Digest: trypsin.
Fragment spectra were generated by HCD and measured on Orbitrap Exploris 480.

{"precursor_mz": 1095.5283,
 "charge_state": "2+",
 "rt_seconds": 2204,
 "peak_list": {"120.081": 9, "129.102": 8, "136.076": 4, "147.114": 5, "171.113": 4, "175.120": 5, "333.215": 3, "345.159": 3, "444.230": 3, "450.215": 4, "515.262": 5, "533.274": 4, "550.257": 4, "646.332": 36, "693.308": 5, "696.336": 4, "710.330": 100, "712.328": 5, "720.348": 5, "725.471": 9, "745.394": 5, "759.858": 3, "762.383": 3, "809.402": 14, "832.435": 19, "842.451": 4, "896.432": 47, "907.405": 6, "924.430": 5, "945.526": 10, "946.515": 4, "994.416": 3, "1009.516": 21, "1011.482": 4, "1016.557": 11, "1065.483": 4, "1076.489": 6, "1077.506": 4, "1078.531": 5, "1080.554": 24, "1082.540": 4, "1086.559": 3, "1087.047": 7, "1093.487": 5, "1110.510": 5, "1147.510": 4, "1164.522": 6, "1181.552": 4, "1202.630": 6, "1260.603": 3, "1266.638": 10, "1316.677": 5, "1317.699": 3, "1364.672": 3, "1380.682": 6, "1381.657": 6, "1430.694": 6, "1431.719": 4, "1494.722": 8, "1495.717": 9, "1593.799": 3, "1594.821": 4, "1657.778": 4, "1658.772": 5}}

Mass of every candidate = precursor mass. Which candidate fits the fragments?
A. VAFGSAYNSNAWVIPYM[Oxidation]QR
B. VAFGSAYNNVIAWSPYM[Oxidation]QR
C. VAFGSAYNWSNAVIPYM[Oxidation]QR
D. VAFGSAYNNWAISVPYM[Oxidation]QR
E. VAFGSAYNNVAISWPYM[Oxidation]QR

Best fit: D
Matched ions (b and y): 9 for A, 11 for B, 9 for C, 18 for D and 11 for E.

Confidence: 0.99
Assignments: y1 175.120, y3 450.215, y5 710.330, y6 809.402, y7 896.432, y8 1009.516, y9 1080.554, y10 1266.638, y11 1380.682, y12 1494.722, y13 1657.778, b2 171.113, b6 533.274, b7 696.336, b9 924.430, b10 1110.510, b11 1181.552, b13 1381.657, y5-CH4SO 646.332, y5-NH3 693.308, y7-CH4SO 832.435, y8-CH4SO 945.526, y9-CH4SO 1016.557, y10-CH4SO 1202.630, y11-CH4SO 1316.677, b5-H2O 444.230, b6-H2O 515.262, b9-NH3 907.405, b10-NH3 1093.487, b11-NH3 1164.522, immonium F 120.081, immonium Y 136.076, y12+i 1495.717, y13+i 1658.772